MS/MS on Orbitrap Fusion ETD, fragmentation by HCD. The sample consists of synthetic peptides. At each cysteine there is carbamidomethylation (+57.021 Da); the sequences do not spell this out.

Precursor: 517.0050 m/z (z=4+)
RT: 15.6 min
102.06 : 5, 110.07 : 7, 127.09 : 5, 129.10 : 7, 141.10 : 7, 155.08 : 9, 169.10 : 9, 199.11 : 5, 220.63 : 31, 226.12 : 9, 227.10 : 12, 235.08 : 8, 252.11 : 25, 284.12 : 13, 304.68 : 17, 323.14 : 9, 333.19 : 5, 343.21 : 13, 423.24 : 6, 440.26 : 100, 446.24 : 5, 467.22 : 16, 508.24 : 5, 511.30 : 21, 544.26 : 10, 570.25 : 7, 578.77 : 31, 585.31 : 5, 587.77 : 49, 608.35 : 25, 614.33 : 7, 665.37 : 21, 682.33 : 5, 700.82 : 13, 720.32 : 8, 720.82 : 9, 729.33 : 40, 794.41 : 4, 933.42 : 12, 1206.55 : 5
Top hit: NHAGGQRPDPGSPEGPAPPAR
P(correct): 0.99
Also possible: nothing close
PTMs: none
Theoretical neutral mass: 2063.9885 Da
Intensity explained: 93%
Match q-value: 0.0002
Order not shown by the fragments: N1-H2, G4-D9, P10-G11, P19-R21
What each peak is:
E immonium 102.06
H immonium 110.07
int(PG-CO) 127.09
int(PA-CO) 141.10
int(PG) 155.08
int(PA) 169.10
int(PE-CO) 199.11
y4++ 220.63
int(GPA) 226.12
int(PE) 227.10
b2-NH3 235.08
b2 252.11
int(PEG) 284.12
y6++ 304.68
b3 323.14
y7++ 333.19
y3 343.21
y4-NH3 423.24
y4 440.26
y9++ 446.24
b9++ 467.22
y5 511.30
b11++ 544.26
b12-H2O++ 578.77
b12++ 587.77
y6 608.35
y7 665.37
b14++ 700.82
b15-H2O++ 720.32
b15-NH3++ 720.82
b15++ 729.33
y8 794.41
b9 933.42